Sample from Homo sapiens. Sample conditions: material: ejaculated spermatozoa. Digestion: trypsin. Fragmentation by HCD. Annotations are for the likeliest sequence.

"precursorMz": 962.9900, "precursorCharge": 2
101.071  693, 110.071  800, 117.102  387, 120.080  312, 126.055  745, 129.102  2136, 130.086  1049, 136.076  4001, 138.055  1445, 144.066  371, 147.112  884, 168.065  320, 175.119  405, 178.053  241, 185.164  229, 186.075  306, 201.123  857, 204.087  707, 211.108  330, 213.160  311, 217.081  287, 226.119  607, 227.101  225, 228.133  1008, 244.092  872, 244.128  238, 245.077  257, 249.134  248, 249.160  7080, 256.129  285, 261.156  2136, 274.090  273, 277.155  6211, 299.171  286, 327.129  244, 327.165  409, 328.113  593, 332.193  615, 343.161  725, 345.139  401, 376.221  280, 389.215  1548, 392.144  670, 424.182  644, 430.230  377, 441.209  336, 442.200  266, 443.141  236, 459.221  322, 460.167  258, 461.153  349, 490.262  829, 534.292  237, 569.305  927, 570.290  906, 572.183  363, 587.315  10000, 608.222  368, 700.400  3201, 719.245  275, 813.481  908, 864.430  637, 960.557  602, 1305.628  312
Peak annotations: 101.071 = imm. Q | 120.080 = imm. F | 129.102 = y1-18 | 130.086 = y1-17 | 136.076 = imm. Y | 147.112 = y1 | 185.164 = internal LV-28 | 213.160 = internal LV | 217.081 = internal DT | 228.133 = internal VQ | 244.092 = internal QD | 244.128 = y2-17 | 245.077 = internal DE | 249.160 = a2 | 256.129 = internal PTG | 261.156 = y2 | 277.155 = b2 | 327.129 = internal QDT-18 | 327.165 = internal PTGA | 332.193 = y3 | 343.161 = internal VQD | 345.139 = internal QDT | 376.221 = b3 | 389.215 = y4 | 392.144 = internal DEF | 441.209 = internal PTGAN | 460.167 = internal QDTD | 461.153 = internal DTDE | 490.262 = y5 | 569.305 = y6-18 | 570.290 = y6-17 | 587.315 = y6 | 700.400 = y7 | 813.481 = y8 | 960.557 = y9
Best match: YLVQDTDEFILPTGANK picked at isotope +1, 90%
PTMs: none | Bond coverage: 11 of 16 | Observed mass: 1923.965 Da (M+1 peak)